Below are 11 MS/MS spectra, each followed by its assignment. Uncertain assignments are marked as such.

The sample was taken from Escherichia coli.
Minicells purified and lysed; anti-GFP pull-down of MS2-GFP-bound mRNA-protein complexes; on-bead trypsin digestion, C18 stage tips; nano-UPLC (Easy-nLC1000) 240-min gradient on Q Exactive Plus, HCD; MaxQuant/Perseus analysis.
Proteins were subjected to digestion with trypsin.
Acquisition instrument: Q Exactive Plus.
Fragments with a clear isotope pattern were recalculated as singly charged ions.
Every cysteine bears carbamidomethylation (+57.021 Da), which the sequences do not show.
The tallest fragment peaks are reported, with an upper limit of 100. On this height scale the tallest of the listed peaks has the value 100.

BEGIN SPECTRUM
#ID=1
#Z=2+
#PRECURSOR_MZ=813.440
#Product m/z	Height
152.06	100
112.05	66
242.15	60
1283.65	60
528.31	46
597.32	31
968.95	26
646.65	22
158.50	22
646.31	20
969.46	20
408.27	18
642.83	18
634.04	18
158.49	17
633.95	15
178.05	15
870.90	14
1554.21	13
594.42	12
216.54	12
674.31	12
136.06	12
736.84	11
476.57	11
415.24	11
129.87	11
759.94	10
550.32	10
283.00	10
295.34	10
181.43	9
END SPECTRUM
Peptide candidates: no confident match

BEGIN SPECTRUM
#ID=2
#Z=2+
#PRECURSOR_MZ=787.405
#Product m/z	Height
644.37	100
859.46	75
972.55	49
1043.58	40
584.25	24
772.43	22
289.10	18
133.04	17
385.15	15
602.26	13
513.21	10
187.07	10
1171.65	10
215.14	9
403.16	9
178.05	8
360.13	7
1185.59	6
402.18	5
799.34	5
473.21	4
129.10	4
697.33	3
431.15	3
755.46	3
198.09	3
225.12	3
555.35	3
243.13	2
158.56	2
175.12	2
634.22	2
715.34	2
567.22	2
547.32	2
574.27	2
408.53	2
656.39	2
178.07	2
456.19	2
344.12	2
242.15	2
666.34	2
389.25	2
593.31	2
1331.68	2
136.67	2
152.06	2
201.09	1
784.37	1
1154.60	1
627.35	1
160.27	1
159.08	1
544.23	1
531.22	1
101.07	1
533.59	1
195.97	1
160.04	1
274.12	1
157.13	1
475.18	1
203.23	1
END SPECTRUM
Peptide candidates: no reliable match

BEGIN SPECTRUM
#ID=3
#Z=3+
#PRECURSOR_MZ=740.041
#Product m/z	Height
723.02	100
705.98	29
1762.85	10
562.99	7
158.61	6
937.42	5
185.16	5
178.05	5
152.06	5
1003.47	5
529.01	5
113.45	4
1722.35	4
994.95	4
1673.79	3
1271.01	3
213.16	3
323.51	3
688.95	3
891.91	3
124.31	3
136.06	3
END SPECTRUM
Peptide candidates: none found

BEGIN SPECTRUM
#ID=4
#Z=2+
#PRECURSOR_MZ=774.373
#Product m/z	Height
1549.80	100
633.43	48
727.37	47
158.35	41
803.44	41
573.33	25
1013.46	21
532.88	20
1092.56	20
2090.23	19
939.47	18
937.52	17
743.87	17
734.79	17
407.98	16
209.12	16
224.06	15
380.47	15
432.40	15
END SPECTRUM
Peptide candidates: unknown

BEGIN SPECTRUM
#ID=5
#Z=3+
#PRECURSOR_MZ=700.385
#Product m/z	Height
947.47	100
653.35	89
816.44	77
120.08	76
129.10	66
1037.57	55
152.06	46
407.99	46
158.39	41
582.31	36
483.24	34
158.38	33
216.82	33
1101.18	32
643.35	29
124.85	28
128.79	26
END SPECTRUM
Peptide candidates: no reliable match

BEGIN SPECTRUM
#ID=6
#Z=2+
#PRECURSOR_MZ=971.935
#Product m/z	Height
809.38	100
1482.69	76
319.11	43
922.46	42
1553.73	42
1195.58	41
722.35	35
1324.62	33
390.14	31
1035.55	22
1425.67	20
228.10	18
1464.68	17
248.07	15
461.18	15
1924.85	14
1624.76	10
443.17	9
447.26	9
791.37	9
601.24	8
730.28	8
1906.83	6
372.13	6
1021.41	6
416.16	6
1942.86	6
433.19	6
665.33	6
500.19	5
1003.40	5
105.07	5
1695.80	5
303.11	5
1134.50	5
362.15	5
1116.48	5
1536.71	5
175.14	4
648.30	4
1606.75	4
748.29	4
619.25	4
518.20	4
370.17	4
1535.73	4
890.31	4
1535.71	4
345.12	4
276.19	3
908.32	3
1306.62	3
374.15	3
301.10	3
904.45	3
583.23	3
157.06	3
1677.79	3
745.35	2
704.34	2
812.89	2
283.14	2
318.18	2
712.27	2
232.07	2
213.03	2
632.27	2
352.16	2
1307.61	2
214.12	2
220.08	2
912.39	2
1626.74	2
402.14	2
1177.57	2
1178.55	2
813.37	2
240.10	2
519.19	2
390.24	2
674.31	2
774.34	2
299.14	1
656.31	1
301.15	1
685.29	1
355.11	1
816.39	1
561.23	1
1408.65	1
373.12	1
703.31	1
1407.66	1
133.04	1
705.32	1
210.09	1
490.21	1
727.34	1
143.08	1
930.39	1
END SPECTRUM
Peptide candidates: unknown

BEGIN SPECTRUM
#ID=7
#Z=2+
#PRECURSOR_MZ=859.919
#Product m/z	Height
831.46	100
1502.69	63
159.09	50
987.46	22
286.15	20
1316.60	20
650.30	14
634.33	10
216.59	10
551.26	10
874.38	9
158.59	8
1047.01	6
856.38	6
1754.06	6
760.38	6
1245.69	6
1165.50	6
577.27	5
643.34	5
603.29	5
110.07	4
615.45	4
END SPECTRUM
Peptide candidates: no peptide assigned

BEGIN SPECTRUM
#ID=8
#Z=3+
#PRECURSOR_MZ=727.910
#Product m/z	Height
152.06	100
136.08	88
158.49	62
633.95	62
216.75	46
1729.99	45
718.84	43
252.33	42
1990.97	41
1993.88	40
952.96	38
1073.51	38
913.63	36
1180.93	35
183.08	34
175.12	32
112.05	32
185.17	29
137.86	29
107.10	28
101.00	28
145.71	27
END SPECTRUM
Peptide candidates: no reliable match

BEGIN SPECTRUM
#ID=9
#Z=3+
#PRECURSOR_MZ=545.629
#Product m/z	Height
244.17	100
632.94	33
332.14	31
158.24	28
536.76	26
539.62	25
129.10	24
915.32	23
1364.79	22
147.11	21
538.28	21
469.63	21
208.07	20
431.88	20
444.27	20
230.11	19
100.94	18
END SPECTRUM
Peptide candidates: no reliable match

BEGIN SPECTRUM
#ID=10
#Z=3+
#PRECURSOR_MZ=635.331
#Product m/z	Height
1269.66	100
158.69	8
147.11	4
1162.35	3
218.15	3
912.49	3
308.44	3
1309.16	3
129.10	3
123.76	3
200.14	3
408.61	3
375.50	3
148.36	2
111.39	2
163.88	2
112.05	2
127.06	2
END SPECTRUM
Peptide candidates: unidentified

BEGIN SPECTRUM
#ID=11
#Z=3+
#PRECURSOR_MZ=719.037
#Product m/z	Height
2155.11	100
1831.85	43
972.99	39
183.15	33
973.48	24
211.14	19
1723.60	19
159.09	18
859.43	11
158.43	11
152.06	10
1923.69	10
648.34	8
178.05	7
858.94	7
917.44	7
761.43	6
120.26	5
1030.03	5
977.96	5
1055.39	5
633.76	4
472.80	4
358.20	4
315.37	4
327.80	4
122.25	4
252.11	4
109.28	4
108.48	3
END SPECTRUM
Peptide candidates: {"PLLDSFTVDHTRMEAPAVR": "60%"}
Fragment ions:
858.94	y15++
1831.85	y16
972.99	y17++
211.14	b2
183.15	a2
2155.11	precursor